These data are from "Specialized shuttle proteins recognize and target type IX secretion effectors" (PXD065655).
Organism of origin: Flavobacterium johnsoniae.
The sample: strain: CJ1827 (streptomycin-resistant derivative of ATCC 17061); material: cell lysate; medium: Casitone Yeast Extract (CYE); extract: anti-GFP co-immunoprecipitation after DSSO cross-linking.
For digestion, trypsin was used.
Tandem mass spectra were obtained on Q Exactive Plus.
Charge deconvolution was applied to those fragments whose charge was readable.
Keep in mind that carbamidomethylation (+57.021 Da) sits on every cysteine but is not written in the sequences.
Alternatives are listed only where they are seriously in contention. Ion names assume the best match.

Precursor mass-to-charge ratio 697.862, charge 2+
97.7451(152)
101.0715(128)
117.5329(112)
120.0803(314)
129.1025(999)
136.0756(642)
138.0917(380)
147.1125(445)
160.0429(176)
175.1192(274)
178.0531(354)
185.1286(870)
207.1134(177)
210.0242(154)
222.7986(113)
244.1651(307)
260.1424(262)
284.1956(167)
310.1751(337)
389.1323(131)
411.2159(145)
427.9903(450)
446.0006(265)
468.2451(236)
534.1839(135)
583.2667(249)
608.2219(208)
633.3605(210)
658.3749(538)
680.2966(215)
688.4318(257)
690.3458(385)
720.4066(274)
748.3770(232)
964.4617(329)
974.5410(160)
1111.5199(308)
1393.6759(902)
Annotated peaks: 147.1125 [y1 +K], 633.3605 [y6], 748.3770 [y7 +N[Deamidated]], 964.4617 [y9 +SE], 1111.5199 [y10 +F], 185.1286 [b2 +IA], 284.1956 [b3 +V], 129.1025 [y1-H2O], 120.0803 [imm F]
Top candidate: IAVFSEN[Deamidated]ADTAKK
Confidence in the match: confident
Other contenders: none
Mods: deamidation on N7; Theoretical neutral mass: 1393.7089 Da; Bonds covered: 6 of 12; Neutral mass: 1393.709 Da